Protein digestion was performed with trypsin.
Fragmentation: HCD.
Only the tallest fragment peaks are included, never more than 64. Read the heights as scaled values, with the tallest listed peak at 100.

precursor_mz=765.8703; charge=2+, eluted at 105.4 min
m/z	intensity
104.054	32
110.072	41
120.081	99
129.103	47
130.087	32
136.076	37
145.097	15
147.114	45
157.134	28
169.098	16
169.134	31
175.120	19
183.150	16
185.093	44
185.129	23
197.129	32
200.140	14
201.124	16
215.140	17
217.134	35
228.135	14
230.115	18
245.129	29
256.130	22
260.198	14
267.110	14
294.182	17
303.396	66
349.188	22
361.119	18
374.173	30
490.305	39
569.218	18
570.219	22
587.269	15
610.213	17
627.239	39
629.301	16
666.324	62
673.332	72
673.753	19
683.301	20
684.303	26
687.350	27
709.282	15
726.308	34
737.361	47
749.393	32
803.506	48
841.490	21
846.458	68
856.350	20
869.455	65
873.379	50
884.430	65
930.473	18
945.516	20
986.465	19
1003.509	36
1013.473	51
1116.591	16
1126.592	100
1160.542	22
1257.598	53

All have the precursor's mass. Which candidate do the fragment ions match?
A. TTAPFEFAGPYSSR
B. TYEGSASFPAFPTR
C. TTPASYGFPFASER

TTAPFEFAGPYSSR, candidate A. Series b and y, matched ions: 9 for A, 1 for B and 2 for C.

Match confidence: 0.99
Annotated peaks: [(175.120, "y1+"), (349.188, "y3+"), (666.324, "y6+"), (737.361, "y7+"), (884.430, "y8+"), (1013.473, "y9+"), (1160.542, "y10+"), (1257.598, "y11+"), (629.301, "y11++"), (185.093, "b2-H2O+"), (256.130, "b3-H2O+"), (374.173, "internal-PFE"), (120.081, "Imm-F"), (136.076, "Imm-Y")]